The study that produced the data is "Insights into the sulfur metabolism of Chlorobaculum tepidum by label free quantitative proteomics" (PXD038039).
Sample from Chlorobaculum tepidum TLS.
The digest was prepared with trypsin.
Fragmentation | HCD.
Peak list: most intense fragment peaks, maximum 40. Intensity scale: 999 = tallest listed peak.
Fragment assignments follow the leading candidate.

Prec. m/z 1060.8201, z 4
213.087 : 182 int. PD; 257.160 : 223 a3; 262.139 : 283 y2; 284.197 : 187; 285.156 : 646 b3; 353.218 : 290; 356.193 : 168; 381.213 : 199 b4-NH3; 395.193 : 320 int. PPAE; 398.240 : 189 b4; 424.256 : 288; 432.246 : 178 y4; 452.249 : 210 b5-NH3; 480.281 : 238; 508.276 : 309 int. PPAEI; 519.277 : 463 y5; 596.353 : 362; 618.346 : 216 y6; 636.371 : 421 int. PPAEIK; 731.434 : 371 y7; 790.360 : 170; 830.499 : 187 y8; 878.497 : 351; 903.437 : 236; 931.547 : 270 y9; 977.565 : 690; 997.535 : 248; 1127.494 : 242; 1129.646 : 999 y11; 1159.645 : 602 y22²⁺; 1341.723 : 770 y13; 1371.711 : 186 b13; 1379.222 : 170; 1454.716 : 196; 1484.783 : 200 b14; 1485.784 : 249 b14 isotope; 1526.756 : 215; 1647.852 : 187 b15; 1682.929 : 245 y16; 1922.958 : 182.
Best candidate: GNLLALTLGYSHMIYFQPPAEIKIEVPDPTTVLVSGIDK (prob. 90%)
Mods: none; Molecular formula: C196H311N45O57S; Calculated monoisotopic mass: 4239.2541 Da; Protein: Large ribosomal subunit protein uL6 (rplF, Q8KAI6); Organism: Chlorobaculum tepidum